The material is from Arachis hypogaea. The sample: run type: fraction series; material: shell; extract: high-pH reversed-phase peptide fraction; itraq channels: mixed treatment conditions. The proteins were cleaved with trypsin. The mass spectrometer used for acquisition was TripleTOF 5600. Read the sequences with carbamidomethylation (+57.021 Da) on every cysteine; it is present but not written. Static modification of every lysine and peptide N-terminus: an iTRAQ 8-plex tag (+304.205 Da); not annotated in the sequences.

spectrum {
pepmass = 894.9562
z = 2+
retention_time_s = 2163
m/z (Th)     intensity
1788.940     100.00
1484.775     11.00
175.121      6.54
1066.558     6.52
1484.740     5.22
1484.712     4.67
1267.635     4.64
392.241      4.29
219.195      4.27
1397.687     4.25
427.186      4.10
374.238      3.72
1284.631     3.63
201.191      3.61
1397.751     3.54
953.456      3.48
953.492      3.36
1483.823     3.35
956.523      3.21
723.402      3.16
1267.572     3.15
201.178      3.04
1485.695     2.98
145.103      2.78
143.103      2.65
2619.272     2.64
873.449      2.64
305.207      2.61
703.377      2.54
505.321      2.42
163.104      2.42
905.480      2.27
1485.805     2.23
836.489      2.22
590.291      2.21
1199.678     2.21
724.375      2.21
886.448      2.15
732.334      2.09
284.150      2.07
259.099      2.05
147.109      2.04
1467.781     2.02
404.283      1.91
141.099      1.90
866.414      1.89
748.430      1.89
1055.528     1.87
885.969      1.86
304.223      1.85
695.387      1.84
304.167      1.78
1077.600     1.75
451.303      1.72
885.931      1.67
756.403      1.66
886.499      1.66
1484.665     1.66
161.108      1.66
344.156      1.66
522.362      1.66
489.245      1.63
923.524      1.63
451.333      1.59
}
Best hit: SIW[+31.9898]ISYLTQADR
Assignment confidence: 0.90
Chemical formula: C73[13C]7H125N20[15N]O25 | Mass error: -21.4 ppm | Matched intensity: 58% | Source protein: Catalase (Ahy_A08g037744, A0A445BRP0) | Location: 464-475 | Neutral mass: 1787.898 Da
Annotation: [(175.121, "y1"), (344.156, "y3-17"), (392.241, "b1"), (489.245, "y4"), (505.321, "b2"), (590.291, "y5"), (695.387, "a3"), (703.377, "y6"), (723.402, "b3"), (836.489, "b4"), (866.414, "y7"), (885.969, "p-18^2"), (886.448, "p-17^2"), (905.480, "b5-18"), (923.524, "b5"), (953.456, "y8"), (1066.558, "y9"), (1199.678, "b7"), (1267.572, "y10-17"), (1284.631, "y10"), (1397.687, "y11"), (1788.940, "p")]